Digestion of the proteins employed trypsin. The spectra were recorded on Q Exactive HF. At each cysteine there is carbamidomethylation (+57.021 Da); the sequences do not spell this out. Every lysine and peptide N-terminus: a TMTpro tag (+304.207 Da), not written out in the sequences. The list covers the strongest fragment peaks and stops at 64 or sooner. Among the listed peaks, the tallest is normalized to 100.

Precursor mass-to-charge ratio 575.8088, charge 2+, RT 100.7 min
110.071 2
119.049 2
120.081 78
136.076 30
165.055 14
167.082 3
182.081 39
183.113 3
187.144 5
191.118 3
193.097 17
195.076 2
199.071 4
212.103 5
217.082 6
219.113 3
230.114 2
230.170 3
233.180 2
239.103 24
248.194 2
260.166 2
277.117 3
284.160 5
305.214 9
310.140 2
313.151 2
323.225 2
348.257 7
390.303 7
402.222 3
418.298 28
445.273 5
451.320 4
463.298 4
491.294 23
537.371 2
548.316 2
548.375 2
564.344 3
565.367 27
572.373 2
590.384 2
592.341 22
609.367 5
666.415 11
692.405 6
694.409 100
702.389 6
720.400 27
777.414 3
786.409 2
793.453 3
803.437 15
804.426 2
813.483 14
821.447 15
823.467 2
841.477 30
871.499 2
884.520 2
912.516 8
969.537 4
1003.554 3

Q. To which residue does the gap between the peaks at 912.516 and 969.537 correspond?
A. The two peaks differ by 57.021; this matches glycine (G), residue mass 57.021.

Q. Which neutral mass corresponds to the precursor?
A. The m/z less the proton mass (1.00728), all multiplied by 2, is 1149.603 Da.

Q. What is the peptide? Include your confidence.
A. LFEFAGY - high, 98%

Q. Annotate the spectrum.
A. 182.081 = y1; 239.103 = y2; 310.140 = y3; 418.298 = b1; 565.367 = b2; 694.409 = b3; 841.477 = b4; 912.516 = b5; 969.537 = b6; 823.467 = b4-H2O; 390.303 = a1; 537.371 = a2; 666.415 = a3; 813.483 = a4; 884.520 = a5; 191.118 = internal-FA-CO; 219.113 = internal-FA; 277.117 = internal-FE; 120.081 = immonium F; 136.076 = immonium Y; 305.214 = whole tag

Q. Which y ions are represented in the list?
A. y1, y2 and y3.

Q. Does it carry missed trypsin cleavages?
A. No.

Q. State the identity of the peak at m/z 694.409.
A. m/z 694.409 represents b3, namely the first 3 residues (LFE), charge 1+.